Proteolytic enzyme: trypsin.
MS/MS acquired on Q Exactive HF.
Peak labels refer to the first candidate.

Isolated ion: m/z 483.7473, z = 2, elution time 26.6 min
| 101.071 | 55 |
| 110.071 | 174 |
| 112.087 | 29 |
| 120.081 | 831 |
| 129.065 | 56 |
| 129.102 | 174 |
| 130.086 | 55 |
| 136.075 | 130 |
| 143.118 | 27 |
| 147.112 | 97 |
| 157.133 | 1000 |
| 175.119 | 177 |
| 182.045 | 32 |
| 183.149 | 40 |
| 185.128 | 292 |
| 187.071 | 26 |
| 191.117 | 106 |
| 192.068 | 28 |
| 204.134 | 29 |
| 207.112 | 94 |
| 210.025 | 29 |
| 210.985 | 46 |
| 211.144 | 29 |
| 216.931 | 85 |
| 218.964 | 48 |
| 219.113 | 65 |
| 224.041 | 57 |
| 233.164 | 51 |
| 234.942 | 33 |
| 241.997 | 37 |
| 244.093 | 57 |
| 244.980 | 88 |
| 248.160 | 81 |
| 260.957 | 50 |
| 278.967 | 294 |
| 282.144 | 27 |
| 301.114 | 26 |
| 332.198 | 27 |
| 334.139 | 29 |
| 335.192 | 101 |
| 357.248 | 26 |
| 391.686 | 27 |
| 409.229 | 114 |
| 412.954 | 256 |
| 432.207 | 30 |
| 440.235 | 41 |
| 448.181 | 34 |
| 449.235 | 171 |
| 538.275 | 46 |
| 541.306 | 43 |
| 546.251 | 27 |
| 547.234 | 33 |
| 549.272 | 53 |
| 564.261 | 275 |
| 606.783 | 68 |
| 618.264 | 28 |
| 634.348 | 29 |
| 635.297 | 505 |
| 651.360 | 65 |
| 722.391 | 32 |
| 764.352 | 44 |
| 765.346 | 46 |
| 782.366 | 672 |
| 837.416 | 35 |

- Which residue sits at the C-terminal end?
  K (lysine).

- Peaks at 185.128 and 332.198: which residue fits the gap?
  Delta = 147.070; match: phenylalanine (F) (residue mass 147.068).

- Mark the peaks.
  y1 147.112; y2 248.160; y3 335.192; y4 449.235; y5 564.261; y6 635.297; y7 782.366; y7^2 391.686; b2 185.128; b3 332.198; y1-H2O 129.102; y1-NH3 130.086; y4-NH3 432.207; y5-H2O 546.251; y5-NH3 547.234; y7-H2O 764.352; y7-NH3 765.346; a2 157.133; int AD 187.071; int FA-CO 191.117; int FA 219.113; int ADN 301.114; int FAD 334.139; int FADN 448.181; imm(F) 120.081

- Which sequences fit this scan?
  ALFADNSTK
Estimated probability: 99%
Other contenders: n/a

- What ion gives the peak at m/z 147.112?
  That's y1 at m/z 147.112, in other words the last residue (K), charge 1+.

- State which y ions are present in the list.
  y1, y2, y3, y4, y5, y6 and y7.

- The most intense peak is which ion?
  The ion a2 accounts for m/z 157.133: the first 2 residues (AL), charge 1+, minus CO.